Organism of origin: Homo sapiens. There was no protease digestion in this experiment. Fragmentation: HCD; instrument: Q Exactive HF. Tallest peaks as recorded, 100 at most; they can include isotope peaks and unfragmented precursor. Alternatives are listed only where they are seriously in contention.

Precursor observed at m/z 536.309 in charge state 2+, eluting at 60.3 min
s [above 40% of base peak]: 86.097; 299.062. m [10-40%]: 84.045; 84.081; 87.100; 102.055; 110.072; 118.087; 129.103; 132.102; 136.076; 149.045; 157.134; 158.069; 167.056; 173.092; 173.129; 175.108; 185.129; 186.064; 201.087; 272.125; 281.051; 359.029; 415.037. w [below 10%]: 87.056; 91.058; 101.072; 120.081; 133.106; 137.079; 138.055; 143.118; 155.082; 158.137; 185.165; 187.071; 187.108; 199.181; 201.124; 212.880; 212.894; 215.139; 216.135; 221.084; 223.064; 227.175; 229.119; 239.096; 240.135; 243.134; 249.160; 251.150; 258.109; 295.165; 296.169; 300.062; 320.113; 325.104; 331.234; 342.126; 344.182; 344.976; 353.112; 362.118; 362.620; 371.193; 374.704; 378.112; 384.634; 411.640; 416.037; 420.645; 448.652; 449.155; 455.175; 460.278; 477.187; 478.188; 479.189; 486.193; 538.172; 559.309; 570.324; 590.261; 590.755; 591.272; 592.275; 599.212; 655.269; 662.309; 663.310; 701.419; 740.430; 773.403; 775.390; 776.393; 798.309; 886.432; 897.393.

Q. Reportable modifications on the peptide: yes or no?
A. No.

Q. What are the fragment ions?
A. {"132.102": "y1 +L", "331.234": "y3 +KA", "460.278": "y4 +E", "701.419": "y6 +LQ", "201.087": "b2 +AE", "272.125": "b3 +A", "371.193": "b4 +V", "185.129": "y2-H2O", "570.324": "y5-H2O", "173.092": "a2", "84.045": "E-H2O immonium", "84.081": "K-NH3 immonium", "86.097": "L/I immonium", "101.072": "Q immonium", "102.055": "E immonium", "87.100": "L/I immonium 13C", "133.106": "y1 13C"}

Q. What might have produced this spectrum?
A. AEAVLQEKAL, probability 99%

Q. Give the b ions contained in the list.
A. b2, b3 and b4.

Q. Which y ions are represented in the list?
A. y1, y3, y4 and y6.

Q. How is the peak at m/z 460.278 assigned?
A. The ion y4 gives the peak at m/z 460.278; it corresponds to the last 4 residues (EKAL), charge 1+.

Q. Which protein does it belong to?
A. F-box/WD repeat-containing protein 1A (BTRC, Q9Y297), residues 4 to 13.